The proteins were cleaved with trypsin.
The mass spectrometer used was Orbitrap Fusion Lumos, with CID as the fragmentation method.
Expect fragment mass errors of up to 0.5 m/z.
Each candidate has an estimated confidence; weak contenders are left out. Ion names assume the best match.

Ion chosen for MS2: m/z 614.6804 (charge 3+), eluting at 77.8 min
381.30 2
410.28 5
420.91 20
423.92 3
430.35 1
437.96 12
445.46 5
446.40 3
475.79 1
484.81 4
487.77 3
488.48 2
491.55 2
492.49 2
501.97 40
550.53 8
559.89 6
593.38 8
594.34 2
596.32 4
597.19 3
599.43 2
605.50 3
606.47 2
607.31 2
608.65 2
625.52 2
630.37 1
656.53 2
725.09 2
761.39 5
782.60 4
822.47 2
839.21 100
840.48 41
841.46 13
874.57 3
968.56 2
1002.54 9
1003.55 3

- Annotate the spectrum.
  m/z 630.37: y5
m/z 840.48: y7
m/z 420.91: y7^2+
m/z 968.56: y8
m/z 484.81: y8^2+
m/z 625.52: y11^2+
m/z 593.38: b6
m/z 761.39: b8
m/z 874.57: b9
m/z 437.96: b9^2+
m/z 1002.54: b10
m/z 501.97: b10^2+
m/z 550.53: b11^2+
m/z 656.53: b13^2+
m/z 725.09: b14^2+
m/z 782.60: b15^2+
m/z 839.21: b16^2+
m/z 594.34: b6 isotope
m/z 841.46: y7 isotope
m/z 1003.55: b10 isotope

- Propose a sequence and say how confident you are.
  {"AVTHAIPALQPIVHDLF": 0.99}

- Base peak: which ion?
  Ion: b16^2+. m/z: 839.21. Corresponds to the first 16 residues (AVTHAIPALQPIVHDL), charge 2+.